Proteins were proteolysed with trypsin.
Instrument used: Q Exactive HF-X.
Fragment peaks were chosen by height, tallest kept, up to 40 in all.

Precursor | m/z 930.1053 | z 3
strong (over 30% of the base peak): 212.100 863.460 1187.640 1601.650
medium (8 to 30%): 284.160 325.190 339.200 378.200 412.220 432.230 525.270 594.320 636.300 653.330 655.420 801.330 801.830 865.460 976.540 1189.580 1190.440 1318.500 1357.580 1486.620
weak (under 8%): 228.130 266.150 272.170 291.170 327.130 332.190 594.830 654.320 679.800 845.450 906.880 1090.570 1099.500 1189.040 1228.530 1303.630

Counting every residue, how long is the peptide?
It has 25 residues.

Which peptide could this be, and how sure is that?
SPVQSADREEEEEDPNLPIQFSGSK [0.99]

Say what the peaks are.
y8 (863.460); y11 (1187.640); b14 (1601.650); y5 (525.270); b3 (284.160); y6 (653.330); y4 (378.200); b14++ iso1 (801.830); b14++ (801.330); PIQ internal (339.200); b13 (1486.620); y8++ (432.230); b4 (412.220); b12 (1357.580); y9 (976.540); y11++ (594.320); y6-NH3 (636.300); y10 (1090.570); DPN internal (327.130); b3-H2O (266.150); y3 (291.170); b11 (1228.530); y8-H2O (845.450); b10 (1099.500); y21++ (1189.040); b16++ (906.880)

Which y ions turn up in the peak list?
y3, y4, y5, y6, y8, y9, y10, y11 and y21.

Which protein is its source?
Ubiquinol-cytochrome c reductase complex assembly factor 4 (Uqcc4, D4ACY1), residues 34 to 58.

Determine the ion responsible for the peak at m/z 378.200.
m/z 378.200, ion y4, the last 4 residues (SGSK), charge 1+.

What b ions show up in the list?
b3, b4, b10, b11, b12, b13, b14 and b16.